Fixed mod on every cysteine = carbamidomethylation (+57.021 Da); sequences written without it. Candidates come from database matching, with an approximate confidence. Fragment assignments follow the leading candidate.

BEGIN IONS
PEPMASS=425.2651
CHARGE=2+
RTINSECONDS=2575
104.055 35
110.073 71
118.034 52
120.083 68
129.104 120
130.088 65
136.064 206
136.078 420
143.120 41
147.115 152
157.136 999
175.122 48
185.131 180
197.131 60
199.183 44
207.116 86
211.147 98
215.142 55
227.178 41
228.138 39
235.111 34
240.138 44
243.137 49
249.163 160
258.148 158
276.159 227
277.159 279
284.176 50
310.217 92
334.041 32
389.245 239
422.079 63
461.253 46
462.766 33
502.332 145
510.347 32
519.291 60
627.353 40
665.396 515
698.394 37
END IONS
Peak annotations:
157.136  a2
665.396  y5
136.078  immonium Y
277.159  int(IY)
389.245  y3
276.159  y2
185.131  b2
249.163  int(IY-CO)
258.148  y2-H2O
147.115  y1
502.332  y4
129.104  y1-H2O
130.088  y1-NH3
519.291  int(YLIE)
215.142  int(IE-CO)
243.137  int(IE)
199.183  int(LI-CO)
227.178  int(LI)
Proposed peptide: AIYLIEK (confident)
Modified residues: none; Calculated monoisotopic mass: 848.5008 Da; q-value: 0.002

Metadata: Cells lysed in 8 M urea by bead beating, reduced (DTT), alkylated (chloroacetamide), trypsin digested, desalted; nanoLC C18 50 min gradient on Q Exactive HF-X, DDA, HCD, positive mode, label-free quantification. Protease for the digest: trypsin. For these measurements the instrument was Q Exactive HF-X and fragmentation was done by HCD.